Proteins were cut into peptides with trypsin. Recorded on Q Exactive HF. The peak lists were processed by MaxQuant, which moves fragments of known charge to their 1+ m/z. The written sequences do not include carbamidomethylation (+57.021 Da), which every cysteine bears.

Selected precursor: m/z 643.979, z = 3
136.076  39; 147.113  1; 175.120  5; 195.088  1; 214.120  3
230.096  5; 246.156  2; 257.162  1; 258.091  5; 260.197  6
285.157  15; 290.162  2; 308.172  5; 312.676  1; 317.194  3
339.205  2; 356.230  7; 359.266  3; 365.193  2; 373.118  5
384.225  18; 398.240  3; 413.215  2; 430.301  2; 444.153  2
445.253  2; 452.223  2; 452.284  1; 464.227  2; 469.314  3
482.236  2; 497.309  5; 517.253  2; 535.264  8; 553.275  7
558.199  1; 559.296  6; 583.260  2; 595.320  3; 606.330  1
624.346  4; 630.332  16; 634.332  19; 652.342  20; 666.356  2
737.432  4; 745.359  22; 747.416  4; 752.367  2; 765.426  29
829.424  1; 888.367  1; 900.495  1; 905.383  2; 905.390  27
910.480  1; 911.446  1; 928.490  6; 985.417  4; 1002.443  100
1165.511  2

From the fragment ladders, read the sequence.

A precursor at m/z 643.979 with charge 3+ means a neutral mass of 1928.915 Da.

y series, reading in from the C-terminus, initial value water plus a proton (19.018):
y1 175.120: +156.102 = R
y2 246.156: +71.036 = A
y3 317.194: +71.038 = A
y4 445.253: +128.059 = Q
y5 559.296: +114.043 = N
y6 630.332: +71.036 = A
y7 745.359: +115.027 = D
y8 905.390: +160.031 = C(+57.02)
y9 1002.443: +97.053 = P
y10 1165.511: +163.068 = Y
Going from the last y ion to the whole peptide (MH+): 764.41 = an unread stretch

The b series is read from the N-terminus and starts from a proton (1.007):
b 308.172: +307.165 = an unread stretch
b 365.193: +57.021 = G
b 452.223: +87.030 = S
b 553.275: +101.052 = T
b 652.342: +99.067 = V
b 765.426: +113.084 = L/I
b 928.490: +163.064 = Y

These singly charged ions give only part of the sequence: <gap 307.165>GSTVLYPCDANQAAR. Each L may be isoleucine.

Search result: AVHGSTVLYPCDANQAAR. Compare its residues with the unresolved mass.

307.165: AVH, 307.164 by calculation
The whole peptide comes to 1928.916 Da, against 1928.915 measured.

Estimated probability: 0.99
Peak labels: 175.120 -> y1 | 246.156 -> y2 | 317.194 -> y3 | 445.253 -> y4 | 559.296 -> y5 | 630.332 -> y6 | 745.359 -> y7 | 905.390 -> y8 | 1002.443 -> y9 | 1165.511 -> y10 | 583.260 -> y10^2 | 308.172 -> b3 | 365.193 -> b4 | 452.223 -> b5 | 553.275 -> b6 | 652.342 -> b7 | 765.426 -> b8 | 928.490 -> b9 | 888.367 -> y8-NH3 | 985.417 -> y9-NH3 | 290.162 -> b3-H2O | 535.264 -> b6-H2O | 634.332 -> b7-H2O | 747.416 -> b8-H2O | 910.480 -> b9-H2O | 624.346 -> a7 | 737.432 -> a8 | 900.495 -> a9 | 195.088 -> HG internal | 230.096 -> PC-CO internal | 258.091 -> PC internal | 373.118 -> PCD internal | 444.153 -> PCDA internal | 558.199 -> PCDAN internal | 136.076 -> imm(Y)